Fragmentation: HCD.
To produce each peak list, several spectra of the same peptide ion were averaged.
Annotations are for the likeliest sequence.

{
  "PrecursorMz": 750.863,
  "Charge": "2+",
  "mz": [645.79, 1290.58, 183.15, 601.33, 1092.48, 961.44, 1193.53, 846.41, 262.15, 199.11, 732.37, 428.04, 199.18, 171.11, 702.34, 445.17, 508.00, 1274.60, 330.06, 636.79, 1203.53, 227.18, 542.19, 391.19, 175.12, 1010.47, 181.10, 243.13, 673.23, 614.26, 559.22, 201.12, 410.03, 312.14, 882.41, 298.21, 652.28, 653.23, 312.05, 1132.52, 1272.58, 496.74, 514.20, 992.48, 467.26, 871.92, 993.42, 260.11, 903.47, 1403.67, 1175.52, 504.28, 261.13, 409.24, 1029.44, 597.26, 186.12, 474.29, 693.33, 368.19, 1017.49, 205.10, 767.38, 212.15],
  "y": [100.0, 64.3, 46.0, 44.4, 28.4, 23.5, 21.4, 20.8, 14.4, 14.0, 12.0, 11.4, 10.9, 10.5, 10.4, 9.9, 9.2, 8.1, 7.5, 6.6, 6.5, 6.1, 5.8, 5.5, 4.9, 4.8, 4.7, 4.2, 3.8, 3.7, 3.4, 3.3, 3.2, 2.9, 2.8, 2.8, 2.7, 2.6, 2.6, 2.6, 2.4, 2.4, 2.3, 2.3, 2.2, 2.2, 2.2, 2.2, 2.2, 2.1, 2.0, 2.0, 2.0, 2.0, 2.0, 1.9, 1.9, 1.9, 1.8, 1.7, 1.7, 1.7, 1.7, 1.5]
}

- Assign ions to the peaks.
  171.11 -> PT-CO internal, 175.12 -> y1+, 181.10 -> PT-H2O internal, 183.15 -> a2+, 199.11 -> PT internal, 243.13 -> IE internal, 262.15 -> y2+, 391.19 -> y3+, 409.24 -> b4+, 445.17 -> PTMD internal, 504.28 -> y4+, 559.22 -> PTMDN internal, 601.33 -> y5+, 636.79 -> y11-H2O++, 645.79 -> y11++, 693.33 -> y12-H2O++, 702.34 -> y12++, 732.37 -> y6+, 846.41 -> y7+, 961.44 -> y8+, 1092.48 -> y9+, 1175.52 -> y10-H2O+, 1193.53 -> y10+, 1272.58 -> y11-H2O+, 1290.58 -> y11+, 1403.67 -> y12+

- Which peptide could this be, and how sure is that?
  PLPTMDNMPIESR
Assignment confidence: 99%

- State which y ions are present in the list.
  y1, y2, y3, y4, y5, y6, y7, y8, y9, y10, y11 and y12.

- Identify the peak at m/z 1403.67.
  The signal at m/z 1403.67 is annotated y12+: the last 12 residues (LPTMDNMPIESR), charge 1+.

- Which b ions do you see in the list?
  b4.